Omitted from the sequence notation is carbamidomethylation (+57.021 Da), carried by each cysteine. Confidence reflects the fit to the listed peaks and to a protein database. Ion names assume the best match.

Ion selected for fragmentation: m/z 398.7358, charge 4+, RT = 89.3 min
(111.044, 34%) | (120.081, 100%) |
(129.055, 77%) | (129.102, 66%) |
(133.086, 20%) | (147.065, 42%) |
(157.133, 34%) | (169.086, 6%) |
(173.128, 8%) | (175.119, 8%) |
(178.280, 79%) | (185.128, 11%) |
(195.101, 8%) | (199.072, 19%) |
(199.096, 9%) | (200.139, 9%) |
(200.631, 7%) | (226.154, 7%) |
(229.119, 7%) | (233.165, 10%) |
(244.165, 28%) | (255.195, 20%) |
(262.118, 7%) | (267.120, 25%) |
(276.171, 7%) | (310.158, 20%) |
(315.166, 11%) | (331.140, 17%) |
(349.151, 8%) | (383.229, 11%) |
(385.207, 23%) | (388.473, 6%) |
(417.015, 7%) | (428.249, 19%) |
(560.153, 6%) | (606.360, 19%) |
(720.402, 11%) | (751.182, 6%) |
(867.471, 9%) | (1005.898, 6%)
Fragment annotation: 120.081 -> imm F, 129.102 -> y1-H2O+, 200.139 -> b2+, 226.154 -> y2-H2O+, 244.165 -> y2+, 315.166 -> b3+, 331.140 -> internal FNS-H2O, 349.151 -> internal FNS, 428.249 -> b4+, 606.360 -> y5+, 720.402 -> y6+, 867.471 -> y7+
Ranked matches:
* AKDLLALFNSFKPK, confident
PTMs: none | Molecular formula: C76H122N18O19 | Monoisotopic mass: 1590.9134 Da | Cleavages seen: 7 of 13 | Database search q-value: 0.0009 | Protein: ESF1 homolog (Esf1, Q3V1V3) | Observed mass: 1590.914 Da | Order not shown by the fragments: A1-K2, L5-L7, S10-K12, P13-K14

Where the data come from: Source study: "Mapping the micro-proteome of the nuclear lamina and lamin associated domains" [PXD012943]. Organism: Mus musculus. Enzymatic digestion was performed using trypsin. The fragmentation method was HCD, and the measurements were made on LTQ Orbitrap.